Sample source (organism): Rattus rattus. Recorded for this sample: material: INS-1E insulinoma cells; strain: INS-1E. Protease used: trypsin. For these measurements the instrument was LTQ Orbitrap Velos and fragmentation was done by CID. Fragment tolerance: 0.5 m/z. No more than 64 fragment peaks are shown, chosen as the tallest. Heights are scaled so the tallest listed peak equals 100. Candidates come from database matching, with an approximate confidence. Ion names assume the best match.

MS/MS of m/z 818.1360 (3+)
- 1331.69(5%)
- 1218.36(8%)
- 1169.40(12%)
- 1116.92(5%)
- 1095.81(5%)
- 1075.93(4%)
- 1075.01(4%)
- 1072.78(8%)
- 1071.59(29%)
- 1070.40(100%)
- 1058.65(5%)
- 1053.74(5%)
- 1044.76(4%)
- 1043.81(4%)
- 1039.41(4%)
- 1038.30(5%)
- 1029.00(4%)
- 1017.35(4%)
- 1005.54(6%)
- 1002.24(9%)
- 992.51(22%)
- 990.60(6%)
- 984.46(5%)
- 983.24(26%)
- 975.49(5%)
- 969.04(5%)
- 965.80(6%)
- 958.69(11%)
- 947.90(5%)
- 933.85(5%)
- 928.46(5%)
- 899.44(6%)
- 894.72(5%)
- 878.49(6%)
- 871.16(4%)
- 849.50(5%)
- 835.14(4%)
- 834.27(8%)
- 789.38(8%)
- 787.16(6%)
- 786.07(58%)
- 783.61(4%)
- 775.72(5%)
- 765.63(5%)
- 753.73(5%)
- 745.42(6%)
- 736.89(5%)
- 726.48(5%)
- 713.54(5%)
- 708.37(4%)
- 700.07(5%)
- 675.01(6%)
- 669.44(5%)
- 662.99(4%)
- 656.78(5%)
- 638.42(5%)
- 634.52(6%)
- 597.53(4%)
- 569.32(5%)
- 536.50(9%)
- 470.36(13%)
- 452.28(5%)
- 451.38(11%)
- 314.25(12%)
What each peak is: {"1070.40": "b(17)++", "983.24": "b(16)-H2O++", "992.51": "b(16)++", "470.36": "y(4)", "1169.40": "b(19)++", "314.25": "y(3)", "958.69": "b(6)", "536.50": "b(7)++", "569.32": "y(5)", "1053.74": "b(7)-H2O", "638.42": "y(6)-H2O", "713.54": "y(7)", "1058.65": "y(10)"}
Proposed sequence: [+304.2054]-LQELGLLPLLTDEGSVRPTP, 0.99
Formula: C103[13C]7H186N27[15N]O34; Explained intensity: 39%; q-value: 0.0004; Protein match: Single-strand selective monofunctional uracil-DNA glycosylase (Smug1, Q811Q1); Protein positions: 259-278; Observed mass: 2451.386 Da; Residues whose order the peaks leave open: L1-L6, P8-L10, T11-E13, G14-S15, P18-T19